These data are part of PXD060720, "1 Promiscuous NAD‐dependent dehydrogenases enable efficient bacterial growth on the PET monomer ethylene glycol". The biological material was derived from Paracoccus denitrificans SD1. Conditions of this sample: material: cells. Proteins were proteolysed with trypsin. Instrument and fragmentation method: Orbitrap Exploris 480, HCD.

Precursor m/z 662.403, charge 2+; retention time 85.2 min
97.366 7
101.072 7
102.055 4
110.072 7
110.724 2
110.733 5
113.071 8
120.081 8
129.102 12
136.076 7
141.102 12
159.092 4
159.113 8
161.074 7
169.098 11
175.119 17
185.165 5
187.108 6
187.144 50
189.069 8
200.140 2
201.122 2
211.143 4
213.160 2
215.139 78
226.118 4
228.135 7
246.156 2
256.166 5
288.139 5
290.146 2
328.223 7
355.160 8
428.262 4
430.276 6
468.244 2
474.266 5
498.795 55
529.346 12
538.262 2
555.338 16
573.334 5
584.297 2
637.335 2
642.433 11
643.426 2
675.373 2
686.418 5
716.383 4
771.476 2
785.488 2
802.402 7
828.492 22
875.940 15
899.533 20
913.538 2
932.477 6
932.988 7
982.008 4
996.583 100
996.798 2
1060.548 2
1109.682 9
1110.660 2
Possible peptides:
1) TLLPAGEIVALAR | 99%
Modified residues: none
Monoisotopic mass: 1322.7922 Da
Bonds covered: 10 of 12
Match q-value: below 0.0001
Organism: Paracoccus denitrificans
Order not fixed by the main ion series: T1-L2, A10-L11
Fragment annotation: 102.055: Imm-E, 141.102: int(PA-CO), 169.098: int(PA), 175.119: y1, 185.165: int(IV-CO), 187.144: a2, 211.143: int(LP), 213.160: int(IV), 215.139: b2, 226.118: int(PAG), 246.156: y2, 256.166: int(ALA), 328.223: b3, 355.160: int(PAGE), 430.276: y4, 468.244: int(PAGEI), 498.795: y10 2+, 529.346: y5, 555.338: y11 2+, 642.433: y6, 771.476: y7, 828.492: y8, 899.533: y9, 996.583: y10